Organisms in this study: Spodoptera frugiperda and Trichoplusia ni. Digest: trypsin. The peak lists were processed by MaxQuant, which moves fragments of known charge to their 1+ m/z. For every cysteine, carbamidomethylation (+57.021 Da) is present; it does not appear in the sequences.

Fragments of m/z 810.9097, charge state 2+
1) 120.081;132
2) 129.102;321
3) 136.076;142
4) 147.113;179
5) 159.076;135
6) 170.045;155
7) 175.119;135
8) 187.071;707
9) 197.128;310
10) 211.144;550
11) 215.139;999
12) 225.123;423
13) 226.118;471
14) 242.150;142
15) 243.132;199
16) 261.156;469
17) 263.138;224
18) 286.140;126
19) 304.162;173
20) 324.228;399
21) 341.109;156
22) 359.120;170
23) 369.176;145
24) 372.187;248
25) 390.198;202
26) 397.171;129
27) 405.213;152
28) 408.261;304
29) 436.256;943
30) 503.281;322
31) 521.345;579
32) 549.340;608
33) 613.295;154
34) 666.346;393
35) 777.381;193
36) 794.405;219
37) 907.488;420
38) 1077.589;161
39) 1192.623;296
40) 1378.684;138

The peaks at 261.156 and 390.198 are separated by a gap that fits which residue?
The residue matching the gap of 129.042 is glutamate (E), residue mass 129.043.

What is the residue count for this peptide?
It has 14 residues.

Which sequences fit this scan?
1) ELGEDGILQYLENK (0.99)

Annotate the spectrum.
129.102 y1-H2O; 136.076 imm Y; 147.113 y1; 159.076 internal GE-CO; 187.071 internal GE; 215.139 a2; 225.123 b2-H2O; 242.150 internal LQ; 243.132 b2; 261.156 y2; 286.140 internal DGI; 359.120 internal GEDG; 372.187 y3-H2O; 390.198 y3; 405.213 internal LQY; 503.281 y4; 666.346 y5; 777.381 y6-NH3; 794.405 y6; 907.488 y7; 1077.589 y9; 1192.623 y10; 1378.684 y12

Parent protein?
SFRICE_004313 (SFRICE_004313, A0A2H1VID4, Spodoptera frugiperda), residues 512 to 525 (other genes whose proteins hold it: 1).

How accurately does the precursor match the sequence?
The m/z calculates to 810.9094, so the error is +0.4 ppm.